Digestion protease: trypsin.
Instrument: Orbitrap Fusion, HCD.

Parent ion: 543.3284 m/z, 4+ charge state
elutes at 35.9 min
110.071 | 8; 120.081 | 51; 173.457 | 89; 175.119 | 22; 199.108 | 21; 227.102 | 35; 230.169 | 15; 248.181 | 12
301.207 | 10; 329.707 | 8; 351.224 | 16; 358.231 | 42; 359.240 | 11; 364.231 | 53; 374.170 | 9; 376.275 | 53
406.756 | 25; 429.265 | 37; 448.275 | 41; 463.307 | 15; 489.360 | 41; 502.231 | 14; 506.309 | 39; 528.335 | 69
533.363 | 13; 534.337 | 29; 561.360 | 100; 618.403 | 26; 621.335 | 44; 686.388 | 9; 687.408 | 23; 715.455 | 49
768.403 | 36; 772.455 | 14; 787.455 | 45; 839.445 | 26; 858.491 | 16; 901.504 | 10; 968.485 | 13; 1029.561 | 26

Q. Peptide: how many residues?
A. It contains 15 residues.

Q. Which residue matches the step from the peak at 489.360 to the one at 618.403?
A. Gap of 129.043 observed, consistent with residue mass 129.043 for glutamate (E).

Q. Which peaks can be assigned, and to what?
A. 376.275 y1+ | 489.360 y2+ | 618.403 y3+ | 715.455 y4+ | 358.231 y4++ | 301.207 b1+ | 429.265 b2+ | 528.335 b3+ | 772.455 b5+ | 901.504 b6+ | 1029.561 b7+ | 374.170 int PFE | 502.231 int PFEQ | 120.081 immonium F | 230.169 intact tag

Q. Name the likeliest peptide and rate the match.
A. [TMT6plex]-AQVPFEQILSLPELK[TMT6plex] (prob. 0.99)

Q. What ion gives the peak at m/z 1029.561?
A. At m/z 1029.561 the ion is b7+, which denotes the first 7 residues (AQVPFEQ), charge 1+.

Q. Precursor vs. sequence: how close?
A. Theory gives m/z 543.3276; the error is then +1.4 ppm.

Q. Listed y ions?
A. y1, y2, y3 and y4.

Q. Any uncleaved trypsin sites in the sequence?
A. No site was missed.